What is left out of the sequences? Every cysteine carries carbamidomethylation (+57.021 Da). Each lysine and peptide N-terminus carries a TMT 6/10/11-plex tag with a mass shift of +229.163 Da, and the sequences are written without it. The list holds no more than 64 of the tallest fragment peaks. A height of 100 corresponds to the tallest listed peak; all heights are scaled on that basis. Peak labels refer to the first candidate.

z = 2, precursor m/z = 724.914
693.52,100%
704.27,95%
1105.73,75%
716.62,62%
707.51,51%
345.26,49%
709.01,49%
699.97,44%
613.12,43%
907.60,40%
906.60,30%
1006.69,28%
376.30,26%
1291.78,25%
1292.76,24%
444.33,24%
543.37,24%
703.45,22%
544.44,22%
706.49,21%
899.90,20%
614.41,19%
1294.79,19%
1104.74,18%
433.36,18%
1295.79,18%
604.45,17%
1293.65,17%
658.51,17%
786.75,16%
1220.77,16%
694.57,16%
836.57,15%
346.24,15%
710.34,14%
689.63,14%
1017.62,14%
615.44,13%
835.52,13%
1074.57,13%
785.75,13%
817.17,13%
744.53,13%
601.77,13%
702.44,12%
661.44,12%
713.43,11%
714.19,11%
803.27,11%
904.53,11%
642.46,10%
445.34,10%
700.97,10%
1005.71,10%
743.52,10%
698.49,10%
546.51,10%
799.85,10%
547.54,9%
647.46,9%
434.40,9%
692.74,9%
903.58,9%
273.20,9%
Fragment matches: b1 = 345.26, y1 = 376.30, y2 = 433.36, b2 = 444.33, b3 = 543.37, y3 = 546.51, b4 = 614.41, y4 = 706.49, b5 = 743.52, y5 = 835.52, b6 = 903.58, y6 = 906.60, y7 = 1005.71, y8 = 1104.74
Candidate: N(+0.98)VVAECLGK (0.99)
Modified residues: deamidation on N1 | Formula: C57[13C]8H111N13[15N]2O19S | Matched intensity: 20% | Backbone bonds with an ion: 8 of 8 | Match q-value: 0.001 | Protein: Cullin-associated NEDD8-dissociated protein 1 (CAND1, Q86VP6) | Protein positions: 949-957 | Organism: Homo sapiens | Neutral mass: 1447.813 Da | Residues whose order the peaks leave open: none

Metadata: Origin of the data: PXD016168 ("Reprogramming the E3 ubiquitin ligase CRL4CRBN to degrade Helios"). This sample is of Homo sapiens origin. The sample: run type: fraction series; strain: Jurkat; material: cells; health: T-cell acute lymphoblastic leukemia cell line; time: 4 hours; tmt channels: vehicle (DMSO) x3, ALV1 1 µM, ALV2 1 µM; fraction: 17. The peptides result from digestion with trypsin. Precursors were fragmented using CID; instrument: Orbitrap Fusion Lumos. MS2 resolution: low (0.5 m/z tolerance).